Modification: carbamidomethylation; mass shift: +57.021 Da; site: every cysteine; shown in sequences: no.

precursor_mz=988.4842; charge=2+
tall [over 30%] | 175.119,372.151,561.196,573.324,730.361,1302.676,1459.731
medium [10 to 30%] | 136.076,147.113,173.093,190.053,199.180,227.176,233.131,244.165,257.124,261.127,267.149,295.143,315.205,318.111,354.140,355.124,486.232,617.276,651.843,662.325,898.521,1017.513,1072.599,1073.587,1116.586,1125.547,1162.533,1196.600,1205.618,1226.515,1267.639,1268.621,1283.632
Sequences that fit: {"(ac)-M(ox)QQDLPPYQMLPTEVK": 0.90}
Modifications: acetylation on the N-terminus and oxidation on M1
Chemical formula: C87H138N20O28S2
Precursor mass error: +5.4 ppm
Intensity explained: 47%
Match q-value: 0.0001
Organism: Taeniopygia guttata
Precursor neutral mass: 1974.954 Da
Order taken from the database: Q3-D4, P7-L11, P12-V15
Fragment annotation: 1302.68 [y11], 372.15 [int QQD], 561.20 [b4], 573.32 [y5], 730.36 [int PPYQML], 190.05 [b1], 147.11 [y1], 486.23 [int PPYQ], 136.08 [Y immonium], 617.28 [int PPYQM], 318.11 [b2], 1205.62 [y10], 651.84 [y11^2+]

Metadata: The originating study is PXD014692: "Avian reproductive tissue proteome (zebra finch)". Origin (species): Taeniopygia guttata. Gonads dounced in RIPA buffer, 150 µg protein run on NuPAGE gel, 4 molecular-weight fractions per sample, in-gel trypsin digestion, StageTip desalting; EASY-nLC 1200 C18 215-min gradient, Q Exactive HF Top20 DDA, MaxQuant LFQ. Sample details: run type: fraction series; extract: RIPA buffer protein extract, SDS-PAGE in-gel tryptic digest. Proteins were proteolysed with trypsin. The experiment used HCD for fragmentation.